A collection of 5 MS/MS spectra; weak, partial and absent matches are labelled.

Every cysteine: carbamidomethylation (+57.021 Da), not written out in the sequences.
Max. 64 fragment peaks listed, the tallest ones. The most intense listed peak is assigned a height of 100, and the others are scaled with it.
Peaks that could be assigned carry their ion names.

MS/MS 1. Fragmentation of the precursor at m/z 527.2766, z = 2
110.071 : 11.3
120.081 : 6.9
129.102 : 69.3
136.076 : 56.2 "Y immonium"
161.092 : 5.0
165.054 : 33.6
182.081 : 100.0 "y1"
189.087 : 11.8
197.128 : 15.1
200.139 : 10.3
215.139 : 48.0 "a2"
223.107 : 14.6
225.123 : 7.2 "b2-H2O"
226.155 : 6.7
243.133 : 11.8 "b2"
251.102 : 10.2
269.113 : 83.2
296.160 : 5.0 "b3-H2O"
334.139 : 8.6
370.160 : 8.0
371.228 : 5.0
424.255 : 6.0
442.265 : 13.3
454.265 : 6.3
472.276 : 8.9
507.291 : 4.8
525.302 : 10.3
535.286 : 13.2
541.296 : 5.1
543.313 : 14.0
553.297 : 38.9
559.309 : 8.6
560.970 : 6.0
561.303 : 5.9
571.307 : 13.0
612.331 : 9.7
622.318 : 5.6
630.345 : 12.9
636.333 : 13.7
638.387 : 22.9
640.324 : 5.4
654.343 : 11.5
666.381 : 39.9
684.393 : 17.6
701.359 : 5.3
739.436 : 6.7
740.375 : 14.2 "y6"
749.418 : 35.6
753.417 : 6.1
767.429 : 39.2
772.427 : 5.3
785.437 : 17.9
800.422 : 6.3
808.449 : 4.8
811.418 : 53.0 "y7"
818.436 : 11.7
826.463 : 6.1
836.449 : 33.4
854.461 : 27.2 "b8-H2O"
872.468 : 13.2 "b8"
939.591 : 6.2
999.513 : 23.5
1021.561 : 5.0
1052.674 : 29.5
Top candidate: ELAIKSTEY
P(correct): 0.70
Other candidates: none close

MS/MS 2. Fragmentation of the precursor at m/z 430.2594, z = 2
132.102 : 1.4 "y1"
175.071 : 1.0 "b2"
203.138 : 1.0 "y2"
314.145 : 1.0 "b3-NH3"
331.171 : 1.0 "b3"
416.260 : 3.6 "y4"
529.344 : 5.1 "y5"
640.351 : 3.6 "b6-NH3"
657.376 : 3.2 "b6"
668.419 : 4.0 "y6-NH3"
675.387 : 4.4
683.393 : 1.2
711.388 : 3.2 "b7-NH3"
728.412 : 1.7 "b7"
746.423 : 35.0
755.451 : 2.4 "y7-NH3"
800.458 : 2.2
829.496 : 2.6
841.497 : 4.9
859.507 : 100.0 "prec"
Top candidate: SSRLGRAL
P(correct): 0.95
Other candidates: none close

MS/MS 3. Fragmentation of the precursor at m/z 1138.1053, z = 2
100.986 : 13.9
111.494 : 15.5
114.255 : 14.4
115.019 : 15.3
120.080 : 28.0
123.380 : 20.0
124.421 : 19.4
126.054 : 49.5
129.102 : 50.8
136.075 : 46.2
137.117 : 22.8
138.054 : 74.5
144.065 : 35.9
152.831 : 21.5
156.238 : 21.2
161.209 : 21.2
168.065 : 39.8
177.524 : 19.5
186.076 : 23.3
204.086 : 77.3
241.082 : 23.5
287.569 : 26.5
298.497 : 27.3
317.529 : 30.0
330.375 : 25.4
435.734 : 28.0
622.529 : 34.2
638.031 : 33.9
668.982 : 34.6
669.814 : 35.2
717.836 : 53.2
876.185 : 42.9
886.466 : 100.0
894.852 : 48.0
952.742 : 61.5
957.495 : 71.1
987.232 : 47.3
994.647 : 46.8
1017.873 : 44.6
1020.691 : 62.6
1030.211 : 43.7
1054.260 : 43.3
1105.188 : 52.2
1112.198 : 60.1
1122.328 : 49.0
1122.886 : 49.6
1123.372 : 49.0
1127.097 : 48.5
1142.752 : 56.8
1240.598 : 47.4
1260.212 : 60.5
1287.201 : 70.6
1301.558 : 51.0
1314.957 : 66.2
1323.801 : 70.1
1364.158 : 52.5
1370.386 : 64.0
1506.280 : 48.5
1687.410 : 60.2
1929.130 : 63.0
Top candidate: no peptide assigned

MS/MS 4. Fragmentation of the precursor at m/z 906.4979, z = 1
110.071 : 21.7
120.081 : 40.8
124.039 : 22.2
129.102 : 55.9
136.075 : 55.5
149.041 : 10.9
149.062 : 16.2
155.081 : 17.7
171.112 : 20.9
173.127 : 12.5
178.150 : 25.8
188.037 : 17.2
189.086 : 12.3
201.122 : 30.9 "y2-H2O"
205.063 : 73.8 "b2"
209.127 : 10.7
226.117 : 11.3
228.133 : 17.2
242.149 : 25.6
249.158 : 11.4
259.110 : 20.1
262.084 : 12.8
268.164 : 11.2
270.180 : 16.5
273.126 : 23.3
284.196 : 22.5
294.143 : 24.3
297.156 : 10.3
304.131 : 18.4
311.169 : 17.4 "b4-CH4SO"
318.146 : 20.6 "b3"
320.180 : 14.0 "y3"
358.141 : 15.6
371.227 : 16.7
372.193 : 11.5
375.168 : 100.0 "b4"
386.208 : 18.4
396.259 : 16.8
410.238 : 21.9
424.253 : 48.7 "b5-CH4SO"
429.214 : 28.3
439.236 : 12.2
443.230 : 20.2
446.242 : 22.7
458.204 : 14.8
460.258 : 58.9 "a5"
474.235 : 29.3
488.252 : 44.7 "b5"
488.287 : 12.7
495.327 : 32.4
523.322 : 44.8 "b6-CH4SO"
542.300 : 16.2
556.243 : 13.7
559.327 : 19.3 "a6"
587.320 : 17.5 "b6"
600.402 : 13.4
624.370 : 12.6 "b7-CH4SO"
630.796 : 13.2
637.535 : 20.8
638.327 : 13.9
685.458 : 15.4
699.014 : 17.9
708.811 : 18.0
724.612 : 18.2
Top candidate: GM[Oxidation]IGLVTSL
P(correct): 0.90
Other candidates: none close

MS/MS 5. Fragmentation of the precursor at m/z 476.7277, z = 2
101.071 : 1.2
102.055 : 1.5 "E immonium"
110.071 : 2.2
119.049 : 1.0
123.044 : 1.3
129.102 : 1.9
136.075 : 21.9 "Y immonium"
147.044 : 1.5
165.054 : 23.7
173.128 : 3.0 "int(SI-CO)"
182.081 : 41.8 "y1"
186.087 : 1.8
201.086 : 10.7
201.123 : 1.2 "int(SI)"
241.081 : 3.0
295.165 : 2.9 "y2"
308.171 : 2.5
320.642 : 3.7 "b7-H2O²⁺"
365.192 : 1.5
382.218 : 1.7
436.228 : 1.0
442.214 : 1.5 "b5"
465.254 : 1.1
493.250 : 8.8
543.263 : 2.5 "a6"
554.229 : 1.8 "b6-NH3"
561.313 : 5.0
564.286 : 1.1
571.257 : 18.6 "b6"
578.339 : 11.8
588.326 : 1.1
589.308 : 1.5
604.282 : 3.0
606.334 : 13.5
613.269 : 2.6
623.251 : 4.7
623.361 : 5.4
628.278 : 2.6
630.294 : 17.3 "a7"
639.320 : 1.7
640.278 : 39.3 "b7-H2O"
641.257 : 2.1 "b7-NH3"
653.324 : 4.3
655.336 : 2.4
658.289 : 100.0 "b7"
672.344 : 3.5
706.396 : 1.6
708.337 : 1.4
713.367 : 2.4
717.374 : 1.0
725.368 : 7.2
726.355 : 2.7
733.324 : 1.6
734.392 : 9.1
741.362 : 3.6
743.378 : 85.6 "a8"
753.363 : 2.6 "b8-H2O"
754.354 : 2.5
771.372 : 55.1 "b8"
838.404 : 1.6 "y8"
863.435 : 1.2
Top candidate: NGRGGESIY
P(correct): 0.95
Other candidates: none close

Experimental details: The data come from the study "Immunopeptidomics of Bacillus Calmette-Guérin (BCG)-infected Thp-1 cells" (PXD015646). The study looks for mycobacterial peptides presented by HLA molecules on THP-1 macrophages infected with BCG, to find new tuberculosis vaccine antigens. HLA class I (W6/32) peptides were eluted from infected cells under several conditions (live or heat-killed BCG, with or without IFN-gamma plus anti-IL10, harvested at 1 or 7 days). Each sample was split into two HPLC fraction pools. Undigested sample; no protease applied. Acquisition was done on Orbitrap Fusion Lumos.